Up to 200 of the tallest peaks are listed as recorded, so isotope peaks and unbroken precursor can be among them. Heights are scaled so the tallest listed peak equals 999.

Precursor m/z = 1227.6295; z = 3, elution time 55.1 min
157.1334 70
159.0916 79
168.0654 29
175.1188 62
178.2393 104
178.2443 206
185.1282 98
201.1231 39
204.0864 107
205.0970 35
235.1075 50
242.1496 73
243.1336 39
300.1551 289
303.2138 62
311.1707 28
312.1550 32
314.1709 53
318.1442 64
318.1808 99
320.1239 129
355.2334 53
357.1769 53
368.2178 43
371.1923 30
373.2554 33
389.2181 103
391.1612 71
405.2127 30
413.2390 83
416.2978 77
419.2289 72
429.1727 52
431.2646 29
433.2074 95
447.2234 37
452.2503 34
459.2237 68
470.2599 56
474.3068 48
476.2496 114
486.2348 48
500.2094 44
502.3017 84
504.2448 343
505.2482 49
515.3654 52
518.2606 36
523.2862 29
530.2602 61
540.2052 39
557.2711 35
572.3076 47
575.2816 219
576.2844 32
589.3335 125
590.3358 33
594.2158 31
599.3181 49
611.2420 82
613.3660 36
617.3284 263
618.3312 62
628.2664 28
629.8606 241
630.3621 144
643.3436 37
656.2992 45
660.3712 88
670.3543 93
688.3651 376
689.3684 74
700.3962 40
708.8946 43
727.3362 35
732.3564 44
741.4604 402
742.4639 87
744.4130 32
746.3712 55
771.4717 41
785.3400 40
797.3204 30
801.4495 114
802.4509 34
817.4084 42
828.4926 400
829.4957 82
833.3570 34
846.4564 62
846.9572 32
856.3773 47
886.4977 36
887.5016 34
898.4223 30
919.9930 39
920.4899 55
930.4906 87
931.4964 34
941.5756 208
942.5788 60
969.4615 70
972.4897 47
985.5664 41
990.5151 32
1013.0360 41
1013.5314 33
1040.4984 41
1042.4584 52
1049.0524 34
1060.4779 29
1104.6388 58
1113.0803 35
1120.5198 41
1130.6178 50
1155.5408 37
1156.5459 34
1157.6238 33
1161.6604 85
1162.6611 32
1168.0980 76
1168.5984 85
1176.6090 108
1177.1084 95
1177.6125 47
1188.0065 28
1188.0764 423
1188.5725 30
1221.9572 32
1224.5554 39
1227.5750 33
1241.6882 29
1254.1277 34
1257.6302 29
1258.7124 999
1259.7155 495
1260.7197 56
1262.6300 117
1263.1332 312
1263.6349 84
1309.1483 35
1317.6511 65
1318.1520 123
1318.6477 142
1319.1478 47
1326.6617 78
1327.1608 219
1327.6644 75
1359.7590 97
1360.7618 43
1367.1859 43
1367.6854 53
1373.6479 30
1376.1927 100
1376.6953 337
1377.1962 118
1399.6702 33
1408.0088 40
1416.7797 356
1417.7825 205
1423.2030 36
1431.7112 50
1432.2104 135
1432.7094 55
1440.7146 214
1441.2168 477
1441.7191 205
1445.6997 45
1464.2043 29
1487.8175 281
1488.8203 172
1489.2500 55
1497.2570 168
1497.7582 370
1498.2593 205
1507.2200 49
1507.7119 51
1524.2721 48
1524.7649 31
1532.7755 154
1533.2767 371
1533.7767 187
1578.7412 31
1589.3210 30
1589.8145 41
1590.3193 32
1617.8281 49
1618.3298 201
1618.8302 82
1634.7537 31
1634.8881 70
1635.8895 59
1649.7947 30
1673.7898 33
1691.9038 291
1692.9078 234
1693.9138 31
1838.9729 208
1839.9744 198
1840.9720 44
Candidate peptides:
1. LADFGLAIEVQGDQQAWFGFAGTPGYLSPEVLRK	high
Precursor mass error: -0.2 ppm; Share of listed intensity explained: 76%; Cleavages seen: 27 of 33; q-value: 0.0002; Neutral mass: 3679.867 Da
Assignments: y2 at 303.2138; y3 at 416.2978; y4 at 515.3654; y6 at 741.4604; y7 at 828.4926; y8 at 941.5756; y9 at 1104.6388; y10 at 1161.6604; y11 at 1258.7124; y11++ at 629.8606; y12 at 1359.7590; y13 at 1416.7797; y13++ at 708.8946; y14 at 1487.8175; y14++ at 744.4130; y15 at 1634.8881; y16 at 1691.9038; y16++ at 846.4564; y17 at 1838.9729; y17++ at 919.9930; y18++ at 1013.0360; y21++ at 1176.6090; y23++ at 1262.6300; y24++ at 1326.6617; y25++ at 1376.1927; y26++ at 1440.7146; y27++ at 1497.2570; y28++ at 1532.7755; y29++ at 1589.3210; y30++ at 1617.8281; b2 at 185.1282; b3 at 300.1551; b4 at 447.2234; b5 at 504.2448; b6 at 617.3284; b7 at 688.3651; b8 at 801.4495; b9 at 930.4906; b11 at 1157.6238; y11-NH3 at 1241.6882; y21-NH3++ at 1168.0980; y23-NH3++ at 1254.1277; y24-H2O++ at 1317.6511; y24-NH3++ at 1318.1520; y25-H2O++ at 1367.1859; y26-H2O++ at 1431.7112; y26-NH3++ at 1432.2104; y28-NH3++ at 1524.2721; b5-H2O at 486.2348; b6-H2O at 599.3181; b7-H2O at 670.3543; a2 at 157.1334; a4 at 419.2289; a5 at 476.2496; a6 at 589.3335; a7 at 660.3712; parent-NH3+++ at 1221.9572; int(LS) at 201.1231; int(FG) at 205.0970; int(GLA) at 242.1496; int(IE) at 243.1336; int(AIE) at 314.1709; int(PGY) at 318.1442; int(FGL) at 318.1808; int(DFG) at 320.1239; int(GLAI) at 355.2334; int(EVQ) at 357.1769; int(FGLA) at 389.2181; int(ADFG) at 391.1612; int(AIEV) at 413.2390; int(QGDQ) at 429.1727; int(DFGL) at 433.2074; int(IEVQ) at 470.2599; int(PGYLS) at 518.2606; imm(W) at 159.0916; b5 M+1 at 505.2482; a6 M+1 at 590.3358; b6 M+1 at 618.3312; y11++ M+1 at 630.3621; b7 M+1 at 689.3684; y6 M+1 at 742.4639; b8 M+1 at 802.4509; y7 M+1 at 829.4957; y16++ M+1 at 846.9572; y17++ M+1 at 920.4899; b9 M+1 at 931.4964; y8 M+1 at 942.5788; y18++ M+1 at 1013.5314; y10 M+1 at 1162.6611; y21-NH3++ M+1 at 1168.5984; y21++ M+1 at 1177.1084; y21++ M+2 at 1177.6125; y11 M+1 at 1259.7155; y11 M+2 at 1260.7197; y23++ M+1 at 1263.1332; y23++ M+2 at 1263.6349; y24-NH3++ M+1 at 1318.6477; y24-NH3++ M+2 at 1319.1478; y24++ M+1 at 1327.1608; y24++ M+2 at 1327.6644; y12 M+1 at 1360.7618; y25-H2O++ M+1 at 1367.6854; y13 M+1 at 1417.7825; y26-NH3++ M+1 at 1432.7094; y26++ M+1 at 1441.2168; y26++ M+2 at 1441.7191; y14 M+1 at 1488.8203; y27++ M+1 at 1497.7582; y27++ M+2 at 1498.2593; y28-NH3++ M+1 at 1524.7649; y28++ M+1 at 1533.2767; y28++ M+2 at 1533.7767; y29++ M+1 at 1589.8145; y29++ M+2 at 1590.3193; y15 M+1 at 1635.8895; y16 M+1 at 1692.9078; y16 M+2 at 1693.9138; y17 M+1 at 1839.9744; y17 M+2 at 1840.9720

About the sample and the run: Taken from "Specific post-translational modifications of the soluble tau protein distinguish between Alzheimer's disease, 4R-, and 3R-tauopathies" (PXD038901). organism=Homo sapiens. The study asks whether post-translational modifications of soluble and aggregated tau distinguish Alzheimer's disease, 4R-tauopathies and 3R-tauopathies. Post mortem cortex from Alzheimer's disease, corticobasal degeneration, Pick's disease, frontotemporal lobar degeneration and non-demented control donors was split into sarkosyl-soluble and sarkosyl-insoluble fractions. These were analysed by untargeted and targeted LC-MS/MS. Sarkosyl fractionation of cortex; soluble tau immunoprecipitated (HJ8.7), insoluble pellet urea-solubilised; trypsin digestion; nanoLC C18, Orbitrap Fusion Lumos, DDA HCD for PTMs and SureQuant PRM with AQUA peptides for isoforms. The sample: material: post mortem brain cortex. For digestion, trypsin was used. Instrument: Orbitrap Fusion Lumos, HCD.